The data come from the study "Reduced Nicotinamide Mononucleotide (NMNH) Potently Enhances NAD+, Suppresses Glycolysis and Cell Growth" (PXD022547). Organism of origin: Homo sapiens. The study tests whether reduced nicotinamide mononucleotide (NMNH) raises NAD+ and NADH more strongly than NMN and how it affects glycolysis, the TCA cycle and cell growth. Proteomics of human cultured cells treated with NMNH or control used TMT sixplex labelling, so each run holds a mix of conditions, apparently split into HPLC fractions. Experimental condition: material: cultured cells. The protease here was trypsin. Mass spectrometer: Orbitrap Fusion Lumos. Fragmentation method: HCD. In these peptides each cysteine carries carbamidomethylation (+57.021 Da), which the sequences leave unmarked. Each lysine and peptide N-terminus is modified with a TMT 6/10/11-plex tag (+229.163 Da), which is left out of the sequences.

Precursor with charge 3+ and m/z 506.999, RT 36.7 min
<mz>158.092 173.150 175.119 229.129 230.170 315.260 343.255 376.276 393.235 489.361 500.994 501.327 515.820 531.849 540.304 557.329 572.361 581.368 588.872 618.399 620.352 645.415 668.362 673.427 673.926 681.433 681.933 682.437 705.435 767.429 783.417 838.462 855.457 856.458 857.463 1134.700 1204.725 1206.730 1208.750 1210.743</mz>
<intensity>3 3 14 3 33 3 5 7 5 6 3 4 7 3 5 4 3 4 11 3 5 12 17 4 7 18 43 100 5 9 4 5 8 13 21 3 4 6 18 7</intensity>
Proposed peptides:
- LNKSELK | 90%
Matched intensity: 21%; Cleavages seen: 6 of 6; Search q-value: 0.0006; Source protein: Protein S100-A4 (S100A4, P26447); Location: 29-35; Organism: Homo sapiens; Observed mass: 1517.975 Da
Peaks accounted for: whole tag at 230.170, y6^2 at 588.872, b5^2 at 515.820, y1 at 376.276, y2 at 489.361, y4 at 705.435, b1 at 343.255, parent-NH3^3 at 501.327, a1 at 315.260, parent-H2O^3 at 500.994, y3 at 618.399, y5^2 at 531.849, b6^2 at 572.361